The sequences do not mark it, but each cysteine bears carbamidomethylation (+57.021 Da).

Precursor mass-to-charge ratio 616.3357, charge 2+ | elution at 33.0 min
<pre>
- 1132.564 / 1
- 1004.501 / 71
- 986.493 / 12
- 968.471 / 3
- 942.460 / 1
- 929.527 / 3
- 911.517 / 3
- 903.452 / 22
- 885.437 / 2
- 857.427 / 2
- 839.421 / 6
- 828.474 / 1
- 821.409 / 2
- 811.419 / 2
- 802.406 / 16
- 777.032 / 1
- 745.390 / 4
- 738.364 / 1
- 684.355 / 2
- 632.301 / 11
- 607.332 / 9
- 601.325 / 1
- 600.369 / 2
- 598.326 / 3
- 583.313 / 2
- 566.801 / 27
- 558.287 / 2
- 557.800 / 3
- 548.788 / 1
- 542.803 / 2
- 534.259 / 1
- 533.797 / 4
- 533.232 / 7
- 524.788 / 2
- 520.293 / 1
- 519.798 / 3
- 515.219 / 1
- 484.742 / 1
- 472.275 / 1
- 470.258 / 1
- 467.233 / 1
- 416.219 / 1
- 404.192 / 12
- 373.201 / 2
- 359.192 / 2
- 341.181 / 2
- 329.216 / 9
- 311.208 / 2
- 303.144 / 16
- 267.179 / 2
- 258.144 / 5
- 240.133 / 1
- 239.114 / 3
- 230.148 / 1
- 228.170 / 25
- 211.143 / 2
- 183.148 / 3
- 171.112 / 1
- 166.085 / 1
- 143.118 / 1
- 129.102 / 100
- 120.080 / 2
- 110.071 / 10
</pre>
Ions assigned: 166.085: y1 +F; 303.144: y2 +H; 404.192: y3 +T; 533.232: y4 +E; 632.301: y5 +V; 745.390: y6 +I; 802.406: y7 +G; 903.452: y8 +T; 1004.501: y9 +T; 566.801: y10^2+ +K; 228.170: b2 +VK; 329.216: b3 +T; 600.369: b6 +TGI; 828.474: b8 +VE; 929.527: b9 +T; 533.797: b10^2+ +H; 515.219: y4-H2O; 885.437: y8-H2O; 986.493: y9-H2O; 557.800: y10-H2O^2+; 558.287: y10-NH3^2+; 211.143: b2-NH3; 311.208: b3-H2O; 470.258: b5-NH3; 911.517: b9-H2O; 524.788: b10-H2O^2+; 607.332: parent-H2O^2+; 143.118: int. GI-CO; 171.112: int. GI; 230.148: int. KT; 239.114: int. TH; 110.071: imm H; 120.080: imm F
Rank 1: VKTTGIVETHF
Probability: 99%
Modified residues: none
Theoretical neutral mass: 1230.6608 Da
Backbone bonds with an ion: 10 of 10
Neutral mass: 1230.657 Da
Order not shown by the fragments: none

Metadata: Origin (species): Homo sapiens. Tandem mass spectra were obtained by HCD.